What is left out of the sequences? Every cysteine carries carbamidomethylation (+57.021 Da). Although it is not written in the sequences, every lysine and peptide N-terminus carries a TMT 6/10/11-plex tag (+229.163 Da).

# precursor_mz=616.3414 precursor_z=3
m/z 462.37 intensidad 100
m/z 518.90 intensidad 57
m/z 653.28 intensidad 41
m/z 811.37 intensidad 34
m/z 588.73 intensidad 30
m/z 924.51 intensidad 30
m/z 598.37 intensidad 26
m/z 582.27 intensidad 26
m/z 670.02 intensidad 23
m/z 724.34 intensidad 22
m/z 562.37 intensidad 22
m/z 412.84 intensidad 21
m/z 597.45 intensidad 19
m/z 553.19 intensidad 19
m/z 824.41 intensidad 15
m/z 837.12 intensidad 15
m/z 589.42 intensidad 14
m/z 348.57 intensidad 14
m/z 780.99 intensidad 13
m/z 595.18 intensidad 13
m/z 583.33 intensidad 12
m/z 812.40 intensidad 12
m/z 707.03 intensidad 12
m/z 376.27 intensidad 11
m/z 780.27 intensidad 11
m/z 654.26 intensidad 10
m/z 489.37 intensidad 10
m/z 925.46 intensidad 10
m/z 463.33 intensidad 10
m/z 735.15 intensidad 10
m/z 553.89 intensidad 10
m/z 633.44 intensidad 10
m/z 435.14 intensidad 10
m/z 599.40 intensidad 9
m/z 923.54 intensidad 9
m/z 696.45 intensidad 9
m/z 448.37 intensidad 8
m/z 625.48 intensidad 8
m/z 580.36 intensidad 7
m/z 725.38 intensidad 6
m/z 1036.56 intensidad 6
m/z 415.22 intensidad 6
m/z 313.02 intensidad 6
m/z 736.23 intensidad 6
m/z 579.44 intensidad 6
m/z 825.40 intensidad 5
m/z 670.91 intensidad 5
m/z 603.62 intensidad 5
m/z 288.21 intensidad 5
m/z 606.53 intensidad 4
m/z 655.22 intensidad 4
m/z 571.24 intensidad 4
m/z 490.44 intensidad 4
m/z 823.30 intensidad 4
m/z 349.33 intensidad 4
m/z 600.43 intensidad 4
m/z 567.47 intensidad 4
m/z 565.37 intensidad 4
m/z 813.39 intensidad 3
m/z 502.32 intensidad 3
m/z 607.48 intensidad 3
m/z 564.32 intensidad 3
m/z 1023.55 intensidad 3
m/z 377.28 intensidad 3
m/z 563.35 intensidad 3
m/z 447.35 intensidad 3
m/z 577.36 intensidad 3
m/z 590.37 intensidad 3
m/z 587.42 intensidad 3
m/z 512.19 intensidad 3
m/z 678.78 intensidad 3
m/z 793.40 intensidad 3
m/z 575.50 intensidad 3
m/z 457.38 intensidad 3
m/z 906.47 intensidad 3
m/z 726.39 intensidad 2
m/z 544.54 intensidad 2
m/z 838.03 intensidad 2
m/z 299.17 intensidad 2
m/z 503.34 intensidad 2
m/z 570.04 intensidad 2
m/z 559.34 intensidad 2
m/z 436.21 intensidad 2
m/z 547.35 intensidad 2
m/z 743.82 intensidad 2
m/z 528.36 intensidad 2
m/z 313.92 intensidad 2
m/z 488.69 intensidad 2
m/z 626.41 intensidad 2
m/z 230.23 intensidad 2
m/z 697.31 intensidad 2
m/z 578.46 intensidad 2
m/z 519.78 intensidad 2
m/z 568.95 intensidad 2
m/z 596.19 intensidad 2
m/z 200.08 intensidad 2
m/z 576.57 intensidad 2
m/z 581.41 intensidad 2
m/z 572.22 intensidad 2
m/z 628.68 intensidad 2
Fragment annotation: 288.21: y2, 412.84: b6++, 415.22: b2, 435.14: y3, 436.21: y3 M+1, 462.37: b7++, 518.90: b8++, 562.37: b9++, 582.27: y4, 583.33: y4 M+1, 625.48: b4, 626.41: b4 M+1, 633.44: b11++, 653.28: y5, 654.26: y5 M+1, 696.45: b5, 697.31: b5 M+1, 707.03: b12++, 724.34: y6, 725.38: y6 M+1, 780.27: b13++, 811.37: y7, 812.40: y7 M+1, 824.41: b6, 825.40: b6 M+1, 837.12: b14++, 923.54: b7, 924.51: y8, 925.46: y8 M+1, 1023.55: y9, 1036.56: b8
Proposed peptide: ANPLAQVLSAAM[+15.9949]M[+15.9949]LR
Conf.: secure, 99%
Theoretical neutral mass: 1846.0008 Da
Precursor error: +0.9 ppm
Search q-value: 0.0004
Neutral mass: 1846.002 Da
Order not fixed by the main ion series: A1-N2, P3-L4

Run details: Species of origin: Synechococcus elongatus PCC 7942 = FACHB-805. Recorded for this sample: strain: PCC 7942; time: dusk; extract: soluble supernatant fraction. Digestion of the proteins employed trypsin. Acquisition details: instrument Orbitrap Fusion Lumos, fragmentation CID. Fragments were measured at unit resolution, so match them within 0.5 m/z.